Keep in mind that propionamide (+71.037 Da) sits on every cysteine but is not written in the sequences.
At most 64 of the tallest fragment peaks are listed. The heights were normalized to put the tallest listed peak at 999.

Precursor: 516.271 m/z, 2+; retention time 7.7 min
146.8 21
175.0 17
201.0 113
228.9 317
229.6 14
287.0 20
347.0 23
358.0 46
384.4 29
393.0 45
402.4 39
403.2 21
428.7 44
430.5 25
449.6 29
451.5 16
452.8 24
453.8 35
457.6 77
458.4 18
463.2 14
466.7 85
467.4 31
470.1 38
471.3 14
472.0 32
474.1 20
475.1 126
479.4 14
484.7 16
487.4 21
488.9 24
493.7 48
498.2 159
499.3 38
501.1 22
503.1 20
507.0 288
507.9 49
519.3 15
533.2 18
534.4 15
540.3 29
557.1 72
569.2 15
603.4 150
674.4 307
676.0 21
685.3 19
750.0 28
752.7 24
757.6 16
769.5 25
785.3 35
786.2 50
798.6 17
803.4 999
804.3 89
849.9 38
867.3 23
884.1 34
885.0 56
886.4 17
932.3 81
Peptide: VEEAQQTVK
Reliability: 99%
Chemical formula: C43H74N12O17
Explained intensity: 66%
Backbone bonds with an ion: 7 of 8
Protein match: 4Fe-4S ferredoxin-type domain-containing protein (Defa_03080, A0ABQ0E5C8)
Measured neutral mass: 1030.527 Da
Order not shown by the fragments: T7-V8
Explained peaks: y7 (803.4); b2 (228.9); y6 (674.4); parent-H2O(2+) (507.0); y5 (603.4); y4 (475.1); a2 (201.0); y7 M+1 (804.3); y8(2+) (466.7); y8 (932.3); b5 (557.1); b3 (358.0); y7-H2O (785.3); y3 (347.0); b8-H2O (867.3); y1 (146.8)

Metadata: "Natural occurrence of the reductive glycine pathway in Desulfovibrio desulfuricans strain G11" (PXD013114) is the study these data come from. Source species: Desulfovibrio falkowii. Sample conditions: strain: G11 (DSM 7057); material: cells; medium: heterotrophic (acetate/H2/CO2/sulphate); time: late exponential phase. The enzyme used for digestion was trypsin. The instrument in this experiment was LTQ Orbitrap; ions were fragmented by CID. Fragment tolerance: 0.5 m/z.